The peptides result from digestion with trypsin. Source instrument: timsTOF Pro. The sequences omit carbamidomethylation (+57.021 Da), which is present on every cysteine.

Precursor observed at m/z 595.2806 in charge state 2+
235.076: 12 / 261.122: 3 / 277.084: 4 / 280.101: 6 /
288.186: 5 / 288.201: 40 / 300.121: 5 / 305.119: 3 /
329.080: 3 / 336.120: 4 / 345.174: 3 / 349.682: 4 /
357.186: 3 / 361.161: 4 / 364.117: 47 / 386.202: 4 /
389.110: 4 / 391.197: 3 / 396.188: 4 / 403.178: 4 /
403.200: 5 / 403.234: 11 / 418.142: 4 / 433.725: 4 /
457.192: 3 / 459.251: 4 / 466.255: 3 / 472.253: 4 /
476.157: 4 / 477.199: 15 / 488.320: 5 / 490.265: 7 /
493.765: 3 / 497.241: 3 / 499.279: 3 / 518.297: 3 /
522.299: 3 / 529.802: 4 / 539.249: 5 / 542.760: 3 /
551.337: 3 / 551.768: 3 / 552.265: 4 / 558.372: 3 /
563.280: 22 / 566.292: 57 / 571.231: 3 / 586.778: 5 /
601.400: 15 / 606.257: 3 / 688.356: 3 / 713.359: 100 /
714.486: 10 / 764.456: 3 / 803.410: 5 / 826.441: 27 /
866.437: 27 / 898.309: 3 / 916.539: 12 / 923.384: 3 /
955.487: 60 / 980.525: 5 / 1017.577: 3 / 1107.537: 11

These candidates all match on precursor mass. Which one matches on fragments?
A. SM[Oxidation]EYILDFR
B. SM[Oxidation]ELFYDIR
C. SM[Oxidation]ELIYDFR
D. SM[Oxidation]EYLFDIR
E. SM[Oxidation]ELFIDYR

Answer: B
Tally of matched b and y ions: 5 for A, 11 for B, 8 for C, 7 for D and 9 for E.

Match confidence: 99%
Peak annotations:
288.201,y2
403.234,y3
566.292,y4
713.359,y5
357.186,y5²⁺
826.441,y6
955.487,y7
551.768,y8²⁺
235.076,b2
364.117,b3
477.199,b4
386.202,y3-NH3
542.760,y8-H2O²⁺
300.121,b3-CH4SO
606.257,b5-H2O
336.120,a3
563.280,precursor-CH4SO²⁺
586.778,precursor-NH3²⁺
277.084,internal-M[Oxidation]E
539.249,internal-LFYD
552.265,y8²⁺+i
Probably co-isolated: SADDSIIVTLR [z=2] - y4 488.320, y5 601.400, y6 714.486, y8 916.539